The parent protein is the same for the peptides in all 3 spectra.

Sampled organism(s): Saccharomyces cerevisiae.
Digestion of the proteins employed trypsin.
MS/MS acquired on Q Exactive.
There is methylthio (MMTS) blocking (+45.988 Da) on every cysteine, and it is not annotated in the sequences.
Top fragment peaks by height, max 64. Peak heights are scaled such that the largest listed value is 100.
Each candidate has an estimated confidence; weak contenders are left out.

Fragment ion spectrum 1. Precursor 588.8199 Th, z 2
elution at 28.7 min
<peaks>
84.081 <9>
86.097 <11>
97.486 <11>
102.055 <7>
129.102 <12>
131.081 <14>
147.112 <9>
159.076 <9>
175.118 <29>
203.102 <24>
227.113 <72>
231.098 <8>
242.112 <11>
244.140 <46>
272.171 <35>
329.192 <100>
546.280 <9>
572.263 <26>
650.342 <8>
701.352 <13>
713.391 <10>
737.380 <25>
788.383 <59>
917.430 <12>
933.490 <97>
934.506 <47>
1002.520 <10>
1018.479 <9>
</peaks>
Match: SRPVSSVTSTR
Estimated confidence: 99%
Fragment assignments:
m/z 175.118: y1
m/z 227.113: b2-NH3
m/z 244.140: b2
m/z 546.280: y5-NH3
m/z 650.342: y6
m/z 713.391: b7
m/z 737.380: y7
m/z 933.490: y9
m/z 1002.520: b10
Probable co-eluting peptide: SATESSVNEPR/2 at m/z 588.78, with b2 159.076, y2 272.171, y6 701.352, y7 788.383, y8 917.430, y9 1018.479

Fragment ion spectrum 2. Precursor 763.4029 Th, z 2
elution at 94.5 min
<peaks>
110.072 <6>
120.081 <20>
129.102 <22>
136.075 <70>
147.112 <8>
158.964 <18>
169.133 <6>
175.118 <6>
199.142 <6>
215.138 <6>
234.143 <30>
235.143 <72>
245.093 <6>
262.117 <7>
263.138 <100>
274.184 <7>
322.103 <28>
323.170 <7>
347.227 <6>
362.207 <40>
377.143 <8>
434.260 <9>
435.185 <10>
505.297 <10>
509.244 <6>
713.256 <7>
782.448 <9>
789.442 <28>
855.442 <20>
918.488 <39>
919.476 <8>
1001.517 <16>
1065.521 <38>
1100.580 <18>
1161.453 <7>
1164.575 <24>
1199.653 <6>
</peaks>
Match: VYVVM(+15.99)EGNIASLSK
Estimated confidence: 99%
Fragment assignments:
m/z 129.102: y1-H2O
m/z 136.075: immonium Y
m/z 147.112: y1
m/z 199.142: int(VV)
m/z 234.143: y2
m/z 235.143: a2
m/z 263.138: b2
m/z 347.227: y3
m/z 362.207: b3
m/z 434.260: y4
m/z 505.297: y5
m/z 509.244: int(YVVM(+15.99))
m/z 789.442: y8
m/z 918.488: y9
m/z 1001.517: y10-CH4SO
m/z 1065.521: y10
m/z 1199.653: y12-CH4SO

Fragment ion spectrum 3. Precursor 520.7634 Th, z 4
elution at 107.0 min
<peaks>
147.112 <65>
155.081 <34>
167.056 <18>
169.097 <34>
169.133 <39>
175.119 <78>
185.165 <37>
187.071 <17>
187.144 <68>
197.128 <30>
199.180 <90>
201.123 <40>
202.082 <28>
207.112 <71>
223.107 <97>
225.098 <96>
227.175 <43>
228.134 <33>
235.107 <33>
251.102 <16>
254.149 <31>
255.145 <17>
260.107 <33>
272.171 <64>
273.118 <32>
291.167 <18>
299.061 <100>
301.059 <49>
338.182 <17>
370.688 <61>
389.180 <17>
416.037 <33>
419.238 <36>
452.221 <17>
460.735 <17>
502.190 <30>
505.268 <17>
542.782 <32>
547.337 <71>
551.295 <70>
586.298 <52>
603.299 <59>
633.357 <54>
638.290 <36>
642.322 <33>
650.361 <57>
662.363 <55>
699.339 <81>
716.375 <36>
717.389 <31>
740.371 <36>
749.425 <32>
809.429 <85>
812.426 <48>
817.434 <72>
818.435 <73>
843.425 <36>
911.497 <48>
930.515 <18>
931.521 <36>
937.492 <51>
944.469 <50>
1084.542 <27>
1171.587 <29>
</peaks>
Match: VKPGSYNYSFQFDKFPR
Estimated confidence: 99%
Fragment assignments:
m/z 175.119: y1
m/z 255.145: y2-NH3
m/z 272.171: y2
m/z 419.238: y3
m/z 460.735: y7-NH3++
m/z 542.782: y8++
m/z 547.337: y4
m/z 586.298: y9++
m/z 662.363: y5
m/z 809.429: y6
m/z 937.492: y7
m/z 944.469: b16-H2O++
m/z 1084.542: y8
m/z 1171.587: y9

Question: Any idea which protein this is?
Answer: Arrestin-related trafficking adapter 10 (ART10, P18634).

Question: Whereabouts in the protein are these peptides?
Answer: VKPGSYNYSFQFDKFPR (105-121), SRPVSSVTSTR (283-293), VYVVMEGNIASLSK (349-362).

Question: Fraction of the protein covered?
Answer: 42 of 518 residues, which is 8%.